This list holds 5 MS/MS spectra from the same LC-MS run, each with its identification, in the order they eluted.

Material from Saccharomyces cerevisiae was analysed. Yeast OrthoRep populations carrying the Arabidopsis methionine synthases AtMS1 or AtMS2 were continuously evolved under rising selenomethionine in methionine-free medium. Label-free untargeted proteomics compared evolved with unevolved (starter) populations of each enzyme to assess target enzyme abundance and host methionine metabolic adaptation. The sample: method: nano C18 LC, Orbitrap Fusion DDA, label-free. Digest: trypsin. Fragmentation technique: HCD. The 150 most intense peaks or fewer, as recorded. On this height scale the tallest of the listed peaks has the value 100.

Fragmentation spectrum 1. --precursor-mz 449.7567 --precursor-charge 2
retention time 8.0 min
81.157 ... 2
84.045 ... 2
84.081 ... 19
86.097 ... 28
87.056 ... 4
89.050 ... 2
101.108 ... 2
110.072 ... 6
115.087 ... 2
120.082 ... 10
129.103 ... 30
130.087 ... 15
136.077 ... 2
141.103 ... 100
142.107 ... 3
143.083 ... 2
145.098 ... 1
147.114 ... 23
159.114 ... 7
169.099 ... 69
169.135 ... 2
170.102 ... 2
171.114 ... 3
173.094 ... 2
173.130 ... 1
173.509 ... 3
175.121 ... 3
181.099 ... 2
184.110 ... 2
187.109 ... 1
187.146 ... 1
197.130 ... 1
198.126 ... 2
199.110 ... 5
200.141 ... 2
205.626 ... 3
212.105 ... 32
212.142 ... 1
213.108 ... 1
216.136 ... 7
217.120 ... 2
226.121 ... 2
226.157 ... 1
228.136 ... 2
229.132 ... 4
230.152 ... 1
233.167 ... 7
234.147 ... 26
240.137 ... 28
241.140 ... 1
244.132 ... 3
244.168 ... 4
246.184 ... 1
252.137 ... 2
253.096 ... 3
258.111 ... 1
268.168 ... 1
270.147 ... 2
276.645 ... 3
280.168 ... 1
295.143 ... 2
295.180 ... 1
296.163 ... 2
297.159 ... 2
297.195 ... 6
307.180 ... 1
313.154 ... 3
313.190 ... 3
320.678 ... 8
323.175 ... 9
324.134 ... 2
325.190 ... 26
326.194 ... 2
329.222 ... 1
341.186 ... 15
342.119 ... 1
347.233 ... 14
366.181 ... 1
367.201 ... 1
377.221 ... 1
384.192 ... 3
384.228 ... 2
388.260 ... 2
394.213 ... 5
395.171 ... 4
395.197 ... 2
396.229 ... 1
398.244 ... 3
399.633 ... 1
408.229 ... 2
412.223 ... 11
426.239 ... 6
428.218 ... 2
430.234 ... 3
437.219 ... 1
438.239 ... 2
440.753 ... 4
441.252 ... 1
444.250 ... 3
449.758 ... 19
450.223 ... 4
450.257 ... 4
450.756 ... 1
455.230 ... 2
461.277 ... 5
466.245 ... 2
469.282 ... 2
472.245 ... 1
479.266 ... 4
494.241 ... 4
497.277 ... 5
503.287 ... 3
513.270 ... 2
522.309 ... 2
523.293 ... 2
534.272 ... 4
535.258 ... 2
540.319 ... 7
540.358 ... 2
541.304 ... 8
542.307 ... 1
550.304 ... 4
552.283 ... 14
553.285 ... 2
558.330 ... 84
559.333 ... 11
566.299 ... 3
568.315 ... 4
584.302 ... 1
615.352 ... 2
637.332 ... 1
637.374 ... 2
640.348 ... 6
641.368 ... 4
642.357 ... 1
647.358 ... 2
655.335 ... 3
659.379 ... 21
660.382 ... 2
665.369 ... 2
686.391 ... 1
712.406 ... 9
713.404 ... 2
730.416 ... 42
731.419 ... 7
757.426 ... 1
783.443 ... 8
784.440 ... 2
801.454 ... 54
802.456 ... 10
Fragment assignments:
* 147.114 = y1
* 234.147 = y2
* 347.233 = y3
* 461.277 = y4
* 558.330 = y5
* 659.379 = y6
* 730.416 = y7
* 801.454 = y8
* 169.099 = b2
* 240.137 = b3
* 341.186 = b4
* 438.239 = b5
* 552.283 = b6
* 665.369 = b7
* 129.103 = y1-18
* 130.087 = y1-17
* 216.136 = y2-18
* 217.120 = y2-17
* 329.222 = y3-18
* 444.250 = y4-17
* 540.319 = y5-18
* 541.304 = y5-17
* 641.368 = y6-18
* 642.357 = y6-17
* 712.406 = y7-18
* 783.443 = y8-18
* 323.175 = b4-18
* 534.272 = b6-18
* 535.258 = b6-17
* 647.358 = b7-18
* 141.103 = a2
* 212.142 = a3
* 313.190 = a4
* 637.374 = a7
* 440.753 = precursor-18^2+
* 449.758 = precursor^2+
* 115.087 = int AA-28
* 143.083 = int AA
* 145.098 = int AT-28
* 171.114 = int TP-28
* 173.094 = int AT
* 181.099 = int TP-18
* 184.110 = int PN-28
* 199.110 = int TP
* 200.141 = int NL-28
* 212.105 = int PN
* 226.121 = int AAT-18
* 228.136 = int NL
* 244.132 = int AAT
* 252.137 = int ATP-18
* 270.147 = int ATP
* 295.143 = int TPN-18
* 313.154 = int TPN
* 325.190 = int PNL
* 384.192 = int ATPN
* 412.223 = int PNLS
* 426.239 = int TPNL
* 84.081 = Imm-K-17
* 86.097 = Imm-L/I
* 87.056 = Imm-N
* 101.108 = Imm-K
* 142.107 = a2 isotope
* 170.102 = b2 isotope
* 213.108 = int PN isotope
* 241.140 = b3 isotope
* 326.194 = int PNL isotope
* 441.252 = precursor-18^2+ isotope
* 450.257 = precursor^2+ isotope
* 450.756 = precursor^2+ 2nd isotope
* 542.307 = y5-17 isotope
* 553.285 = b6 isotope
* 559.333 = y5 isotope
* 660.382 = y6 isotope
* 713.404 = y7-18 isotope
* 731.419 = y7 isotope
* 784.440 = y8-18 isotope
* 802.456 = y8 isotope
Likeliest peptide: PAATPNLSK [0.90] / SVDHLLSK [0.05]
Another sequence also explains some of the peaks.
Observed mass: 897.499 Da

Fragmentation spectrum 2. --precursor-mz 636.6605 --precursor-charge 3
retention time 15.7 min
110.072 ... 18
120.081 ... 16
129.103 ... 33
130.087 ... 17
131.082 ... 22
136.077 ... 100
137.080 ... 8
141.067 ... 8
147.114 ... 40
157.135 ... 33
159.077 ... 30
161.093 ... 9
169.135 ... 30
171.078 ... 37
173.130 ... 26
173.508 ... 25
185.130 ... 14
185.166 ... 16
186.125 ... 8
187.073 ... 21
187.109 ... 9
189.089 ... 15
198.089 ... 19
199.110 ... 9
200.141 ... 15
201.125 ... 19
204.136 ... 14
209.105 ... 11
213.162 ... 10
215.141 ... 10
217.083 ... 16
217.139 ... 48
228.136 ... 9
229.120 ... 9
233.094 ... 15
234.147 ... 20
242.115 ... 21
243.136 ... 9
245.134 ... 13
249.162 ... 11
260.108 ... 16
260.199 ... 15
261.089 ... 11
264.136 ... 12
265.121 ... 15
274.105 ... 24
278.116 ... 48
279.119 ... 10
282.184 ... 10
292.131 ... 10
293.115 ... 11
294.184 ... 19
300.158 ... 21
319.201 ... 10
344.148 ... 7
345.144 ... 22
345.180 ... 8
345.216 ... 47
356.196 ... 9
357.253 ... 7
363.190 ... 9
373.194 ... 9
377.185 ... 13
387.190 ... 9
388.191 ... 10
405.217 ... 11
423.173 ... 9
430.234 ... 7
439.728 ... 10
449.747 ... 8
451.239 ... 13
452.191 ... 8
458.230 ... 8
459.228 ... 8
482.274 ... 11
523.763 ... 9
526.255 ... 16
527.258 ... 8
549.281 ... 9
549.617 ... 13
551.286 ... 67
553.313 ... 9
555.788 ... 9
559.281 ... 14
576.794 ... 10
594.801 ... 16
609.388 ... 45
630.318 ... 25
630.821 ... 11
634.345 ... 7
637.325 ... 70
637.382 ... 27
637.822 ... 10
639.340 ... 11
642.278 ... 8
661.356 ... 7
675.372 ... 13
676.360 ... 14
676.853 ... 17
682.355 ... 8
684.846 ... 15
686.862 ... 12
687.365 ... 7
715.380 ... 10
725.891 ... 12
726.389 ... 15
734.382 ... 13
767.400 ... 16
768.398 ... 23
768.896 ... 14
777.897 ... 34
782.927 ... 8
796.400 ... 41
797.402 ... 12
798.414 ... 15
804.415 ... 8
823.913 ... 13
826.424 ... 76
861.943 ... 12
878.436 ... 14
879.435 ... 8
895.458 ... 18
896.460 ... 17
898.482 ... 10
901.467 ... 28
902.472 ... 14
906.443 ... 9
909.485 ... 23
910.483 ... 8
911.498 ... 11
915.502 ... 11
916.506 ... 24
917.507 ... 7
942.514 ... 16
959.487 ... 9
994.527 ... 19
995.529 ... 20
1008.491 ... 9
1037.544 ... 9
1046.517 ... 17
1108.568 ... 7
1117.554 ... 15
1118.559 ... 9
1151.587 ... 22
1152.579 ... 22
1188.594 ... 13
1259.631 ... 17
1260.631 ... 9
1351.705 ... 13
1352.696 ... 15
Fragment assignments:
* 147.114 = y1
* 204.136 = y2
* 634.345 = y6
* 959.487 = y9
* 1046.517 = y10
* 523.763 = y10^2+
* 1117.554 = y11
* 559.281 = y11^2+
* 1188.594 = y12
* 594.801 = y12^2+
* 1259.631 = y13
* 630.318 = y13^2+
* 686.862 = y14^2+
* 768.398 = y15^2+
* 245.134 = b2
* 373.194 = b3
* 129.103 = y1-18
* 130.087 = y1-17
* 186.125 = y2-18
* 187.109 = y2-17
* 823.913 = y16-17^2+
* 217.139 = a2
* 387.190 = int ESIG
* 405.217 = int QYI
* 423.173 = int MQY
* 110.072 = Imm-H
* 136.077 = Imm-Y
* 137.080 = Imm-Y isotope
* 630.821 = y13^2+ isotope
* 687.365 = y14^2+ isotope
* 768.896 = y15^2+ isotope
* 1118.559 = y11 isotope
* 1260.631 = y13 isotope
Likeliest peptide: IMQYIAAASSTHTESIGK [0.99]
Observed mass: 1906.960 Da

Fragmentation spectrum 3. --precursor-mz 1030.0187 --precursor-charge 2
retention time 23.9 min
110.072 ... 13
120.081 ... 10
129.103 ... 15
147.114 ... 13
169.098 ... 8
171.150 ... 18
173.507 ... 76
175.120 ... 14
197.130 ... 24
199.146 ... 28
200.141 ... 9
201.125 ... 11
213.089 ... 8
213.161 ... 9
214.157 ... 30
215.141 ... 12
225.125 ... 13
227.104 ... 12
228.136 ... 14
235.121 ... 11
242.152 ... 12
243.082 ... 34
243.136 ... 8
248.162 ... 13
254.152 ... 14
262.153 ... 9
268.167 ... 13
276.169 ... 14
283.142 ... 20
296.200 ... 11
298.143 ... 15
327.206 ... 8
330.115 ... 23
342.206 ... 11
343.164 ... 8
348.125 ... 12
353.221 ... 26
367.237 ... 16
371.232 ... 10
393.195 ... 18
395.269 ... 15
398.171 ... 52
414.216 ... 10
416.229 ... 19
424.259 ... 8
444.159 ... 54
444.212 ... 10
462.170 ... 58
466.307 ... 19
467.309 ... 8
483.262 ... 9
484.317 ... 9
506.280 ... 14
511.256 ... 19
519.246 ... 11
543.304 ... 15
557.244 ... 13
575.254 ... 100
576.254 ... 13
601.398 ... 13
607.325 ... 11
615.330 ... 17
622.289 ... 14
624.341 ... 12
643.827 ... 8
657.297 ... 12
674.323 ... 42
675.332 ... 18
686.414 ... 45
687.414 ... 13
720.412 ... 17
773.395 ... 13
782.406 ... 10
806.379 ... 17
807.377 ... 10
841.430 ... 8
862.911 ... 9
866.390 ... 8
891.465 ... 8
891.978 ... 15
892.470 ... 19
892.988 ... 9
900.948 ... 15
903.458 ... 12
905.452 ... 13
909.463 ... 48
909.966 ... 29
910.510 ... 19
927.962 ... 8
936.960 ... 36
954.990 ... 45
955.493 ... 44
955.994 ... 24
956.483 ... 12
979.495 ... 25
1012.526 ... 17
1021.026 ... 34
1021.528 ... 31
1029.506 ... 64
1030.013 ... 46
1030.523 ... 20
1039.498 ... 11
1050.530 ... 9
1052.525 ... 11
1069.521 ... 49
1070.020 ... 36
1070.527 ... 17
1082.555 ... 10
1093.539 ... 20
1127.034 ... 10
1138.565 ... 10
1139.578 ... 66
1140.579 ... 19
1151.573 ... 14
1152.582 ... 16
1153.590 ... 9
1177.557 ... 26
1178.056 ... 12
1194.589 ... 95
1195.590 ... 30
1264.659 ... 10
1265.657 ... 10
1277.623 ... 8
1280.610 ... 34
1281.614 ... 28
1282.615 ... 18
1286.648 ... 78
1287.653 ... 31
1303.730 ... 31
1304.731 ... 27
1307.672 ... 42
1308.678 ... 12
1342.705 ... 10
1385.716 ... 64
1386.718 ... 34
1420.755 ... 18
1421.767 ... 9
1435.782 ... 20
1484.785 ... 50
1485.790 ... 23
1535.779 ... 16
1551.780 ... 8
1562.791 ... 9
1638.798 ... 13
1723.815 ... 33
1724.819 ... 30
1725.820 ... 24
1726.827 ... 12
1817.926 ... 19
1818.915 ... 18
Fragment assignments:
* 147.114 = y1
* 248.162 = y2
* 686.414 = y6
* 910.510 = y8
* 1082.555 = y10
* 1139.578 = y11
* 1286.648 = y12
* 643.827 = y12^2+
* 1385.716 = y13
* 1484.785 = y14
* 348.125 = b3
* 462.170 = b4
* 575.254 = b5
* 674.323 = b6
* 773.395 = b7
* 129.103 = y1-18
* 891.465 = y17-17^2+
* 243.082 = b2-18
* 330.115 = b3-18
* 444.159 = b4-18
* 557.244 = b5-18
* 657.297 = b6-17
* 1030.013 = precursor^2+
* 327.206 = int NIV
* 342.206 = int ELV
* 110.072 = Imm-H
* 120.081 = Imm-F
* 576.254 = b5 isotope
* 675.332 = b6 isotope
* 687.414 = y6 isotope
* 1030.523 = precursor^2+ isotope
* 1140.579 = y11 isotope
* 1287.653 = y12 isotope
* 1386.718 = y13 isotope
* 1485.790 = y14 isotope
Likeliest peptide: [+42.0106]-SMSNIVVFGGDSHPELVTK [0.99]
Observed mass: 2058.023 Da

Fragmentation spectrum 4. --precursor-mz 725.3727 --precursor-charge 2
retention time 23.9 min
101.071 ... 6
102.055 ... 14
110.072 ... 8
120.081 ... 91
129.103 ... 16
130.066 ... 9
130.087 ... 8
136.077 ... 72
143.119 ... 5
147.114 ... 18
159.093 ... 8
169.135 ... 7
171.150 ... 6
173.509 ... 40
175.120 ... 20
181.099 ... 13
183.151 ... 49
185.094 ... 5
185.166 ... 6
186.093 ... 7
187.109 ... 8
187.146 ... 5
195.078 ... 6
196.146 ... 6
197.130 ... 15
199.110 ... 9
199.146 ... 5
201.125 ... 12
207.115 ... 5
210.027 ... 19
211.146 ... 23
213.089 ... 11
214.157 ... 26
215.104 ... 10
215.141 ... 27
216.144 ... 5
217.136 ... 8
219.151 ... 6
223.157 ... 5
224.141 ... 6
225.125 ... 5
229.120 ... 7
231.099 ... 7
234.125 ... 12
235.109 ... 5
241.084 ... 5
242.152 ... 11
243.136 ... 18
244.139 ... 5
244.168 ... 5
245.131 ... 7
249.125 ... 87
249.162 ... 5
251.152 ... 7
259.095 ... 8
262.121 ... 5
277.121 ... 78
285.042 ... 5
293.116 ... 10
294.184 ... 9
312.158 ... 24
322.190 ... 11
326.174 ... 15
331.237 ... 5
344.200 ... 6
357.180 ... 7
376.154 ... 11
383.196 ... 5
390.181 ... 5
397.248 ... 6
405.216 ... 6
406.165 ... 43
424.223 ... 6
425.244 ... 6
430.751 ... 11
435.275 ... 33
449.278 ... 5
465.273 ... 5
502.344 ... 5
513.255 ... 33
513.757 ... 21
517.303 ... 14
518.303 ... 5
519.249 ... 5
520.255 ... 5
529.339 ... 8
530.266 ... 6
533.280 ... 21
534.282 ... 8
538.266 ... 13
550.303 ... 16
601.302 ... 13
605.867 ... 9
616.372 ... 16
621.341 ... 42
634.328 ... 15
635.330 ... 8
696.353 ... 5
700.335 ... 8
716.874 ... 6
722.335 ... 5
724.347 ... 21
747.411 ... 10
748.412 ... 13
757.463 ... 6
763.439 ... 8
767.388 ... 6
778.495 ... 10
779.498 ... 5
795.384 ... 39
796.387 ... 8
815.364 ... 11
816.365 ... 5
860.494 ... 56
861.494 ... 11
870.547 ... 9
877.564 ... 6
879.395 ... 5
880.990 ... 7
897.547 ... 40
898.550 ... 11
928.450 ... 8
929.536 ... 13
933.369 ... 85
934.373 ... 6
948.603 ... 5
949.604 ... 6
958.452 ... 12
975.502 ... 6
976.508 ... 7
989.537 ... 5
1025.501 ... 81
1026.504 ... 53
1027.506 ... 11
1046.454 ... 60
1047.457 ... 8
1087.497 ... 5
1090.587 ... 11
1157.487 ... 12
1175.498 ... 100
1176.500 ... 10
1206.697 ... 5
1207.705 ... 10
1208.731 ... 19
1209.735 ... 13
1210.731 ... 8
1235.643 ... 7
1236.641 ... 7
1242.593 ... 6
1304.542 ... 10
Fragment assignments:
* 147.114 = y1
* 424.223 = y3
* 700.335 = y5
* 815.364 = y6
* 928.450 = y7
* 1025.501 = y8
* 513.255 = y8^2+
* 1235.643 = y10
* 215.104 = b2
* 312.158 = b3
* 425.244 = b4
* 129.103 = y1-18
* 130.087 = y1-17
* 187.109 = a2
* 397.248 = a4
* 326.174 = int DPL
* 102.055 = Imm-E
* 120.081 = Imm-F
* 136.077 = Imm-Y
* 513.757 = y8^2+ isotope
* 816.365 = y6 isotope
* 1026.504 = y8 isotope
* 1027.506 = y8 2nd isotope
* 1236.641 = y10 isotope
Likeliest peptide: VDPLPLDFENYK [0.99]
Observed mass: 1448.731 Da

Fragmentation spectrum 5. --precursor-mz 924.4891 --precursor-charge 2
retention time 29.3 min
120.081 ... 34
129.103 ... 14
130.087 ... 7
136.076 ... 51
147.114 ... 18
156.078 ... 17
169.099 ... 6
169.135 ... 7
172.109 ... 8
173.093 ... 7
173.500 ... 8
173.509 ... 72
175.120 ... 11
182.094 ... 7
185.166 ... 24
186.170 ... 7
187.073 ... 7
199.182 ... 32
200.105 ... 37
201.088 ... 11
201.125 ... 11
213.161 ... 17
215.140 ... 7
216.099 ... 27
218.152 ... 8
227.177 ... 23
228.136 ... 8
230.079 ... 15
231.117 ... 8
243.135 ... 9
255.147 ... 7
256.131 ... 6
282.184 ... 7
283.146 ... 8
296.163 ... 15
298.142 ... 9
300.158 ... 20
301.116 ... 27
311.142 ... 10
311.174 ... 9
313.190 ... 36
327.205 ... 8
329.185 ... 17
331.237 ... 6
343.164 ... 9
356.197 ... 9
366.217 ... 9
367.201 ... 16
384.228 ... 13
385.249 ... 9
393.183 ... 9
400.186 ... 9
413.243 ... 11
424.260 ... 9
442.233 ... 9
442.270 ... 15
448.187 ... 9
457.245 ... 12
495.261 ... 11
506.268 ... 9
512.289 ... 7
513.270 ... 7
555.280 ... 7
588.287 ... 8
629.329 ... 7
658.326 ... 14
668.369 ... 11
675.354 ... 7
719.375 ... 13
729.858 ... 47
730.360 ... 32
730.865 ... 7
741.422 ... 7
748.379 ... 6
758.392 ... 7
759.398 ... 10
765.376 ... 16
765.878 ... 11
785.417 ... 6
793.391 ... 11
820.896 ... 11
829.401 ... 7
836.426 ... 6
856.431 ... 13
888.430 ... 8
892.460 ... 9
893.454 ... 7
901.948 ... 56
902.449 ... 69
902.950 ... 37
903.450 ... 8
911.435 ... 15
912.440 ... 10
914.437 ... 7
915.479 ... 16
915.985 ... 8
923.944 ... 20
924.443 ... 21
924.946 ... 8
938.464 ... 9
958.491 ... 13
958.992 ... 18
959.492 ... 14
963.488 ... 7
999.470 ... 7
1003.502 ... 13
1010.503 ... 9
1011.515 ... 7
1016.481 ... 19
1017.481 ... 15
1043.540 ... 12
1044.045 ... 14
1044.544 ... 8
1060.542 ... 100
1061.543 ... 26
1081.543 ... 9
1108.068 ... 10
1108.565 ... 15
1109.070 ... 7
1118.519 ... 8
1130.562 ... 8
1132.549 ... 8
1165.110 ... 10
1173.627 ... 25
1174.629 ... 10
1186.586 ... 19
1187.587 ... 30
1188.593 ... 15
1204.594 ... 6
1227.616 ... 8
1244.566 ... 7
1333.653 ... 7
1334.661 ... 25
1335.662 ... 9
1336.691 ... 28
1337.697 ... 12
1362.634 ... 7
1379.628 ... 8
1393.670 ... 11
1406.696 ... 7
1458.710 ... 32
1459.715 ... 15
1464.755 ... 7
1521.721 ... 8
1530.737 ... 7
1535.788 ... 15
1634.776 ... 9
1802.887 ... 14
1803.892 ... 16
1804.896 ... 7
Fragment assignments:
* 147.114 = y1
* 393.183 = y3
* 506.268 = y4
* 963.488 = y8
* 1060.542 = y9
* 1173.627 = y10
* 1336.691 = y11
* 1464.755 = y12
* 1535.788 = y13
* 200.105 = b2
* 313.190 = b3
* 384.228 = b4
* 512.289 = b5
* 675.354 = b6
* 129.103 = y1-18
* 130.087 = y1-17
* 759.398 = y13-18^2+
* 182.094 = b2-18
* 296.163 = b3-17
* 366.217 = b4-18
* 367.201 = b4-17
* 495.261 = b5-17
* 658.326 = b6-17
* 172.109 = a2
* 915.479 = precursor-18^2+
* 555.280 = int PSLEQ
* 668.369 = int PSLEQI
* 136.076 = Imm-Y
* 915.985 = precursor-18^2+ isotope
* 1061.543 = y9 isotope
* 1174.629 = y10 isotope
* 1337.697 = y11 isotope
Likeliest peptide: QALAQYLPSLEQIMDK [0.99]
Observed mass: 1846.964 Da